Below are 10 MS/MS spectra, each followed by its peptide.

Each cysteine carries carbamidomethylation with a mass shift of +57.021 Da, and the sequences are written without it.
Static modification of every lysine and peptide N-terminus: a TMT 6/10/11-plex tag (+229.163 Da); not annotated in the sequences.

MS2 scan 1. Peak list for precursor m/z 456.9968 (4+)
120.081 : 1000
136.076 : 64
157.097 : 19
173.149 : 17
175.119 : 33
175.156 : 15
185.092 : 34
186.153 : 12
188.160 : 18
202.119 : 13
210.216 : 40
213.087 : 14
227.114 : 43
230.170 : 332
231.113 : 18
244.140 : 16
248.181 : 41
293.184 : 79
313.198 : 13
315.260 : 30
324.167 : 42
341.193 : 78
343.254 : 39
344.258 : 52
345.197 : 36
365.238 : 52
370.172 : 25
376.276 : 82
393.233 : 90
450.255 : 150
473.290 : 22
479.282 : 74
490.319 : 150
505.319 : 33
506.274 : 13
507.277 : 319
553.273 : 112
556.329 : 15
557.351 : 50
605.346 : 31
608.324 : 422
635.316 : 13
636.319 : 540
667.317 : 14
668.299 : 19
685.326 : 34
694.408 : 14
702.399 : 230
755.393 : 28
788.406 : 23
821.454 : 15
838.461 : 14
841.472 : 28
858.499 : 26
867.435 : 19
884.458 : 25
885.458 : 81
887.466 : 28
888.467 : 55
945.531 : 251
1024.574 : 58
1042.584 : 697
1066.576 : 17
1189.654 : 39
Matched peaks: 376.276 = y1+ +K, 490.319 = y2+ +N, 605.346 = y3+ +D, 702.399 = y4+ +P, 858.499 = y5+ +R, 945.531 = y6+ +S, 1042.584 = y7+ +P, 1189.654 = y8+ +F, 393.233 = b1+ +Y, 450.255 = b2+ +G, 507.277 = b3+ +G, 636.319 = b4+ +E, 473.290 = y2-NH3+, 841.472 = y5-NH3+, 1024.574 = y7-H2O+, 365.238 = a1+, 479.282 = a3+, 608.324 = a4+, 157.097 = PS-CO internal, 185.092 = PS internal, 213.087 = PD internal, 244.140 = SR internal, 341.193 = PSR internal, 553.273 = PSRPD internal, 667.317 = PSRPDN internal, 120.081 = immonium F, 136.076 = immonium Y, 230.170 = intact tag
Sequence: YGGEFPSRPDNK
Estimated probability: 99%
Alternative assignments: none found
Bonds covered: 11 of 11; Neutral mass: 1823.958 Da; Residues the ladder does not order: none

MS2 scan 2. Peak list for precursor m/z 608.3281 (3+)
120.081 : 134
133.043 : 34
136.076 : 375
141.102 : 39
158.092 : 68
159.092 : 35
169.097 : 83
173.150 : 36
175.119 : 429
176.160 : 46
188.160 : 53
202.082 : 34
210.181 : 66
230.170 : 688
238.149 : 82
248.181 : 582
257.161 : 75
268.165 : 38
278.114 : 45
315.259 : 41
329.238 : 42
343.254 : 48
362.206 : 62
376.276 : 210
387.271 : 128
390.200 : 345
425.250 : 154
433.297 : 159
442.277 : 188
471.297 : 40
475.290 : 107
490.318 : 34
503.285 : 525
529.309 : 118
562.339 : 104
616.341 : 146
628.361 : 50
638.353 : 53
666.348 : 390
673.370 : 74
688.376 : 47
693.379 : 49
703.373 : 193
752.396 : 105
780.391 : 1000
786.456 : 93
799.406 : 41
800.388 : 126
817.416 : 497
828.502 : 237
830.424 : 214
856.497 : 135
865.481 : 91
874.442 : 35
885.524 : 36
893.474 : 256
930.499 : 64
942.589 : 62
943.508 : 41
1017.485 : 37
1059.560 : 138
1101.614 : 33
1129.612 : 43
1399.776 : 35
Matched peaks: 175.119 = y1+ +R, 442.277 = y4+ +PAV, 529.309 = y5+ +S, 616.341 = y6+ +S, 703.373 = y7+ +S, 817.416 = y8+ +N, 930.499 = y9+ +L, 390.200 = b1+ +C, 503.285 = b2+ +I, 666.348 = b3+ +Y, 780.391 = b4+ +N, 893.474 = b5+ +L, 158.092 = y1-NH3+, 257.161 = y2-NH3+, 425.250 = y4-NH3+, 799.406 = y8-H2O+, 800.388 = y8-NH3+, 362.206 = a1+, 475.290 = a2+, 638.353 = a3+, 752.396 = a4+, 865.481 = a5+, 141.102 = PA-CO internal, 169.097 = PA internal, 202.082 = NS internal, 268.165 = PAV internal, 278.114 = YN internal, 133.043 = immonium C(cam), 136.076 = immonium Y, 230.170 = intact tag
Sequence: CIYNLLNSSSPAVR
Estimated probability: 99%
Alternative assignments: none found
Bonds covered: 11 of 13; Neutral mass: 1821.962 Da; Residues the ladder does not order: P11-V13

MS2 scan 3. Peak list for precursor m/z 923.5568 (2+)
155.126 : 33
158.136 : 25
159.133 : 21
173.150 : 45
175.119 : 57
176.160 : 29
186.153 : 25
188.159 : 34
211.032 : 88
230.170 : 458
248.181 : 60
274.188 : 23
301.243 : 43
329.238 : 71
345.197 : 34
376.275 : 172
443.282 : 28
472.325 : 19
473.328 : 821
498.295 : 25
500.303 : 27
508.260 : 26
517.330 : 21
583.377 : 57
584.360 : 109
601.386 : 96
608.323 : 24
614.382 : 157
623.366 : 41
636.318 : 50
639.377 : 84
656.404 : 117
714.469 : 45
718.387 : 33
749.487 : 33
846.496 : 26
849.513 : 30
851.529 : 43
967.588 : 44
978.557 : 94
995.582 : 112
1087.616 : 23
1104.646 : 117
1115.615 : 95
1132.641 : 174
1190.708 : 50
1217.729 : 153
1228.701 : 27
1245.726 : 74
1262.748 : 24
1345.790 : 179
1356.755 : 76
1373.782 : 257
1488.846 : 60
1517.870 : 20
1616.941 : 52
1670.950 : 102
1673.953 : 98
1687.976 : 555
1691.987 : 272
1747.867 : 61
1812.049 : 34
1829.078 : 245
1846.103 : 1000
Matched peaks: 376.275 = y1+ +K, 473.328 = y2+ +P, 601.386 = y3+ +Q, 714.469 = y4+ +I, 851.529 = y5+ +H, 1190.708 = y8+ +PLE, 1517.870 = y11+ +NGR, 329.238 = b1+ +V, 443.282 = b2+ +N, 500.303 = b3+ +G, 656.404 = b4+ +R, 995.582 = b7+ +PLE, 498.295 = b7++, 1132.641 = b8+ +H, 1245.726 = b9+ +I, 623.366 = b9++, 1373.782 = b10+ +Q, 583.377 = y3-H2O+, 584.360 = y3-NH3+, 639.377 = b4-NH3+, 849.513 = b6-NH3+, 978.557 = b7-NH3+, 1115.615 = b8-NH3+, 1228.701 = b9-NH3+, 1356.755 = b10-NH3+, 301.243 = a1+, 967.588 = a7+, 1104.646 = a8+, 1217.729 = a9+, 1345.790 = a10+, 1846.103 = p+, 718.387 = PLEHIQ internal, 230.170 = intact tag
Sequence: VNGRPLEHIQPK
Estimated probability: 99%
Alternative assignments: none found
Bonds covered: 9 of 11; Neutral mass: 1845.099 Da; Residues the ladder does not order: P5-E7

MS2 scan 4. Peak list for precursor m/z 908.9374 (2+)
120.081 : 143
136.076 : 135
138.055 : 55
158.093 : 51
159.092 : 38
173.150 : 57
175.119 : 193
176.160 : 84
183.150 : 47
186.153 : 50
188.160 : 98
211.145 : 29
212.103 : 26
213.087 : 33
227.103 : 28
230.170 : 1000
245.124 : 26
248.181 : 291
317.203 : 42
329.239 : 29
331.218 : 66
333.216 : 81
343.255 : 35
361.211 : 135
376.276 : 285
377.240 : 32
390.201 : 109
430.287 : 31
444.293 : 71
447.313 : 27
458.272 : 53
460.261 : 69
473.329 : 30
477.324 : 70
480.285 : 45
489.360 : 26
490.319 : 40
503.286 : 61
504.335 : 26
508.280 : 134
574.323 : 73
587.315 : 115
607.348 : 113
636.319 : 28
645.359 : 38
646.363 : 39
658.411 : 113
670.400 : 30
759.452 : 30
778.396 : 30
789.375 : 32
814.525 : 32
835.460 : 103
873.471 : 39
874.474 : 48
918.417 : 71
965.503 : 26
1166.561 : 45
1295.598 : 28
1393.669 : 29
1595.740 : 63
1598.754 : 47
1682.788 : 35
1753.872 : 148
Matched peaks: 175.119 = y1+ +R, 361.211 = b1+ +M, 508.280 = b2+ +F, 607.348 = b3+ +V, 835.460 = b5+ +LD, 1166.561 = b8+ +ESD, 1295.598 = b9+ +E, 158.093 = y1-NH3+, 245.124 = y2-NH3+, 458.272 = y4-CH4SO+, 587.315 = y5-CH4SO+, 789.375 = y7-CH4SO+, 918.417 = y8-CH4SO+, 333.216 = a1+, 480.285 = a2+, 120.081 = immonium F, 230.170 = intact tag
Sequence: MFVLDESDEM(+15.99)LSR
Estimated probability: 99%
Alternative assignments: none found
Bonds covered: 7 of 12; Neutral mass: 1815.860 Da; Residues the ladder does not order: L4-D5, E6-D8, M10-S12

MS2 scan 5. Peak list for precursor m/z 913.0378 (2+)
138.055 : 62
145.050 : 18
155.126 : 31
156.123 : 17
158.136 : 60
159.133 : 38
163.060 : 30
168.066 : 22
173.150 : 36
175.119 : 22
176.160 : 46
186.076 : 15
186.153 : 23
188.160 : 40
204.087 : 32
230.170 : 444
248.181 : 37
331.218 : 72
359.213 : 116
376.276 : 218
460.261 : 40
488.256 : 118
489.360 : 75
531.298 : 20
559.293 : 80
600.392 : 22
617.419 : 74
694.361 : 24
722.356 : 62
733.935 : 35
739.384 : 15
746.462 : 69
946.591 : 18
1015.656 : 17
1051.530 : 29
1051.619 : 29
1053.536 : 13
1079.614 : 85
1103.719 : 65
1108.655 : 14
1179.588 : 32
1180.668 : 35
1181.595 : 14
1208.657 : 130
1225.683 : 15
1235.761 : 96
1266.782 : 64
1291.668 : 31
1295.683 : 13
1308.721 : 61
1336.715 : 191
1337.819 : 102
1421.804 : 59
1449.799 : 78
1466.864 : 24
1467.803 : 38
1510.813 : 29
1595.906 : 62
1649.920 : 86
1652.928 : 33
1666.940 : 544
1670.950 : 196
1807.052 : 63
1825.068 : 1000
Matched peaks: 376.276 = y1+ +K, 489.360 = y2+ +I, 617.419 = y3+ +Q, 746.462 = y4+ +E, 1103.719 = y5+ +K, 1266.782 = y6+ +Y, 1337.819 = y7+ +A, 1466.864 = y8+ +E, 733.935 = y8++, 359.213 = b1+ +E, 488.256 = b2+ +E, 559.293 = b3+ +A, 722.356 = b4+ +Y, 1079.614 = b5+ +K, 1208.657 = b6+ +E, 1336.715 = b7+ +Q, 1449.799 = b8+ +I, 600.392 = y3-NH3+, 331.218 = a1+, 460.261 = a2+, 531.298 = a3+, 694.361 = a4+, 1051.619 = a5+, 1180.668 = a6+, 1308.721 = a7+, 1421.804 = a8+, 1825.068 = p+, 230.170 = intact tag
Sequence: EEAYKEQIK
Estimated probability: 99%
Alternative assignments: none found
Bonds covered: 8 of 8; Neutral mass: 1824.061 Da; Residues the ladder does not order: none

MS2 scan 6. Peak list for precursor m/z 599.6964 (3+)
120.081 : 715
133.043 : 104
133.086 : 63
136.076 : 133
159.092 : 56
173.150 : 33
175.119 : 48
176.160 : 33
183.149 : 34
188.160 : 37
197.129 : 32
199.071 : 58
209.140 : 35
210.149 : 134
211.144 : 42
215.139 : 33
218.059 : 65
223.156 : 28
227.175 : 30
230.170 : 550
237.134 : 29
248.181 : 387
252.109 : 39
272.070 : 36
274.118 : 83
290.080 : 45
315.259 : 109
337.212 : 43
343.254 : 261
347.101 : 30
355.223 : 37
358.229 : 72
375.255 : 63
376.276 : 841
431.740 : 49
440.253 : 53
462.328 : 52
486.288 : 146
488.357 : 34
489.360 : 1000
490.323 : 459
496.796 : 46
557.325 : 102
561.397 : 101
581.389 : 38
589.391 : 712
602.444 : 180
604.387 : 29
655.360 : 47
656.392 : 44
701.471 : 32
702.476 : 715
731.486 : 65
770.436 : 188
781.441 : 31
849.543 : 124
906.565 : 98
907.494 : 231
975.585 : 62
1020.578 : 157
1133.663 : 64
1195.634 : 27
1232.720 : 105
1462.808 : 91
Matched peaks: 376.276 = y1+ +K, 489.360 = y2+ +L, 602.444 = y3+ +I, 731.486 = y4+ +E, 343.254 = b1+ +L, 490.323 = b2+ +F, 589.391 = b3+ +V, 702.476 = b4+ +L, 849.543 = b5+ +F, 906.565 = b6+ +G, 1195.634 = b8+ +CE, 315.259 = a1+, 462.328 = a2+, 561.397 = a3+, 218.059 = GC internal, 227.175 = IL internal, 272.070 = CE-H2O internal, 290.080 = CE internal, 347.101 = GCE internal, 120.081 = immonium F, 133.043 = immonium C(cam), 230.170 = intact tag
Sequence: LFVLFGCEILK
Estimated probability: 99%
Alternative assignments: none found
Bonds covered: 10 of 10; Neutral mass: 1796.067 Da; Residues the ladder does not order: none

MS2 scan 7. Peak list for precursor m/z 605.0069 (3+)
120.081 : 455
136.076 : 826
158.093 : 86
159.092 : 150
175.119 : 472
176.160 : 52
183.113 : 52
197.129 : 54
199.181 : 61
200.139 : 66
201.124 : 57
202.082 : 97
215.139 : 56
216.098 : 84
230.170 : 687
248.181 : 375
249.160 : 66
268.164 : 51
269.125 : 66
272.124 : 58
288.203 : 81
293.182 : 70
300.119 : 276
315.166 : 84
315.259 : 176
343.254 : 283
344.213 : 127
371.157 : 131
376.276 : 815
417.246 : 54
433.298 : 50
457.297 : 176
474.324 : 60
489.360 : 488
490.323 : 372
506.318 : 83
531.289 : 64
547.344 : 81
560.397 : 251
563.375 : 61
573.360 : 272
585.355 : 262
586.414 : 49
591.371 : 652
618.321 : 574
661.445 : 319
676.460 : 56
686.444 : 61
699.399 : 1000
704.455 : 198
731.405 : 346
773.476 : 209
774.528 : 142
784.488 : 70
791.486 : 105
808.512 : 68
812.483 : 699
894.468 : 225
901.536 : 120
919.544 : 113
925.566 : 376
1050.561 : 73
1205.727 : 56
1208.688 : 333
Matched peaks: 175.119 = y1+ +R, 417.246 = y3+ +LE, 531.289 = y4+ +N, 618.321 = y5+ +S, 731.405 = y6+ +I, 894.468 = y7+ +Y, 343.254 = b1+ +I, 490.323 = b2+ +F, 591.371 = b3+ +T, 704.455 = b4+ +L, 791.486 = b5+ +S, 919.544 = b6+ +Q, 158.093 = y1-NH3+, 573.360 = b3-H2O+, 686.444 = b4-H2O+, 773.476 = b5-H2O+, 901.536 = b6-H2O+, 315.259 = a1+, 563.375 = a3+, 676.460 = a4+, 183.113 = LS-H2O internal, 197.129 = TL-H2O internal, 201.124 = LS internal, 202.082 = SN internal, 215.139 = TL internal, 216.098 = SQ internal, 315.166 = ISN internal, 120.081 = immonium F, 136.076 = immonium Y, 230.170 = intact tag
Sequence: IFTLSQYISNLER
Estimated probability: 99%
Alternative assignments: none found
Bonds covered: 11 of 12; Neutral mass: 1811.999 Da; Residues the ladder does not order: L11-E12

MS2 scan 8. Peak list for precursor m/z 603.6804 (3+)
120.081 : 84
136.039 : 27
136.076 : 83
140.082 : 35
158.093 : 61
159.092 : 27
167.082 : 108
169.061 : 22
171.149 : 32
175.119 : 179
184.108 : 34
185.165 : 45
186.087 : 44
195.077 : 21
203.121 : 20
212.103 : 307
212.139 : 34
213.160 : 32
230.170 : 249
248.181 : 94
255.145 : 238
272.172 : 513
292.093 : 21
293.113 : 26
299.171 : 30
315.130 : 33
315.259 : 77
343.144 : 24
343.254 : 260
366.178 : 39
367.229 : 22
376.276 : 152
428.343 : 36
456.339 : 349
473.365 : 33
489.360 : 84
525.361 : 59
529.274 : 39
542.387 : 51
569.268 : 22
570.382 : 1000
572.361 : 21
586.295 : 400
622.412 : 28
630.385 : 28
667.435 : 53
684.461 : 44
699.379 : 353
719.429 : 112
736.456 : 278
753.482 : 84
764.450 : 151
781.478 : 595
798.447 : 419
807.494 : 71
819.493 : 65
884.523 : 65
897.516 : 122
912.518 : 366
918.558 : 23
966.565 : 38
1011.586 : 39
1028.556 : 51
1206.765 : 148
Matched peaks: 175.119 = y1+ +R, 272.172 = y2+ +P, 529.274 = y4+ +QE, 586.295 = y5+ +G, 699.379 = y6+ +L, 798.447 = y7+ +V, 897.516 = y8+ +V, 1028.556 = y9+ +M, 343.254 = b1+ +L, 456.339 = b2+ +I, 570.382 = b3+ +N, 667.435 = b4+ +P, 781.478 = b5+ +N, 912.518 = b6+ +M, 1011.586 = b7+ +V, 158.093 = y1-NH3+, 255.145 = y2-NH3+, 569.268 = y5-NH3+, 764.450 = b5-NH3+, 315.259 = a1+, 428.343 = a2+, 542.387 = a3+, 753.482 = a5+, 884.523 = a6+, 184.108 = NP-CO internal, 185.165 = VL-CO internal, 186.087 = GQ internal, 212.103 = NP internal, 213.160 = VL internal, 299.171 = LGQ internal, 315.130 = GQE internal, 343.144 = PNM internal, 230.170 = intact tag
Sequence: LINPNMVVLGQEPR
Estimated probability: 99%
Alternative assignments: none found
Bonds covered: 12 of 13; Neutral mass: 1808.019 Da; Residues the ladder does not order: Q11-E12

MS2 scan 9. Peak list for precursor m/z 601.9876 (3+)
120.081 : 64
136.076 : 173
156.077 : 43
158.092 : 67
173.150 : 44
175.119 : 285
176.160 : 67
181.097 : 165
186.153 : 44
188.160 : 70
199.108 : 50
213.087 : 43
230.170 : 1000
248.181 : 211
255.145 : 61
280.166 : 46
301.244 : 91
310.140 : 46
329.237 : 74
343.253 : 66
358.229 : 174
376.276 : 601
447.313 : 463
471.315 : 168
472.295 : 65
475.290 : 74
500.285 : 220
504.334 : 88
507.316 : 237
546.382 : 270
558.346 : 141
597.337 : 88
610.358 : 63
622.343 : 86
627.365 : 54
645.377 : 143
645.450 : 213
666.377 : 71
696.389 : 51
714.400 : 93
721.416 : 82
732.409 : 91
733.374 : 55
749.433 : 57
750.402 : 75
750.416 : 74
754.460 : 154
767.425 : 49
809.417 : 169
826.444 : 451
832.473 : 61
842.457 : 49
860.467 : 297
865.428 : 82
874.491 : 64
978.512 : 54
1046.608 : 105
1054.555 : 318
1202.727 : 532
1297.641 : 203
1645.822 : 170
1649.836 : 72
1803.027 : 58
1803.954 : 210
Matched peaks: 376.276 = y1+ +K, 507.316 = y2+ +M, 622.343 = y3+ +D, 750.402 = y4+ +Q, 865.428 = y5+ +D, 978.512 = y6+ +I, 826.444 = b5+, 1054.555 = b7+ +ID, 1297.641 = b9+ +QD, 733.374 = y4-NH3+, 500.285 = b2-NH3+, 597.337 = b3-NH3+, 809.417 = b5-NH3+, 1803.954 = p+, 310.140 = PPD internal, 230.170 = intact tag
Sequence: MRPPDIDQDMK
Estimated probability: 99%
Alternative assignments: none found
Bonds covered: 6 of 10; Neutral mass: 1802.941 Da; Residues the ladder does not order: M1-D5

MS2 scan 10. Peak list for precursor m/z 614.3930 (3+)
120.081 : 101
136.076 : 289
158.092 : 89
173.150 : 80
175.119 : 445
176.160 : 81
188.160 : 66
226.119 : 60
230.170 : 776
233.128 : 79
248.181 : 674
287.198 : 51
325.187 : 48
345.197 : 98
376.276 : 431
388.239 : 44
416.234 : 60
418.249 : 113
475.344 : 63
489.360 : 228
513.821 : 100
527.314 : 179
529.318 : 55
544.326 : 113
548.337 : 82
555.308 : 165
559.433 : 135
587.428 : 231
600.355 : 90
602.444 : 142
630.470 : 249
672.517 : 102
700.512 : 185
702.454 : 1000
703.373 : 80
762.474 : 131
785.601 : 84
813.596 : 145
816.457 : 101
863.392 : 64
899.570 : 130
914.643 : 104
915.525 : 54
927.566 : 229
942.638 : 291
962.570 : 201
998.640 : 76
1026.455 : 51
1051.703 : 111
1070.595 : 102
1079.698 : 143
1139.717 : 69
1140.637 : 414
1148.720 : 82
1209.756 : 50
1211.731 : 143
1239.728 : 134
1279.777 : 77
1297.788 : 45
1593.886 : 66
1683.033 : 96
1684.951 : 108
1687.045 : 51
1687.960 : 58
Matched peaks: 376.276 = y1+ +K, 489.360 = y2+ +I, 602.444 = y3+ +L, 762.474 = y4+ +C, 587.428 = b1+ +K, 700.512 = b2+ +L, 813.596 = b3+ +I, 942.638 = b4+ +E, 1079.698 = b5+ +H, 1239.728 = b6+ +C, 559.433 = a1+, 672.517 = a2+, 785.601 = a3+, 914.643 = a4+, 1051.703 = a5+, 1211.731 = a6+, 230.170 = intact tag
Sequence: KLIEHCLIK
Estimated probability: 99%
Alternative assignments: none found
Bonds covered: 8 of 8; Neutral mass: 1840.157 Da; Residues the ladder does not order: none

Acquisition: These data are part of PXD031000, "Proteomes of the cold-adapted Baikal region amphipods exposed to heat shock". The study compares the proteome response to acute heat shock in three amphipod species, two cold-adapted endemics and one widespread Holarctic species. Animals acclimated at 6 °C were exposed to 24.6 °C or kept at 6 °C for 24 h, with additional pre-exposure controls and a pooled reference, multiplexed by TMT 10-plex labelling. Experimental condition: organism: Eulimnogammarus cyaneus; material: whole body; mixed conditions: heat shock (24.6 °C, 24 h), control 6 °C before and after exposition, pooled reference. Digestion enzyme: trypsin. Data acquired on Q Exactive. Multiply charged fragments may be listed at their singly charged m/z, since the data were charge-deconvoluted.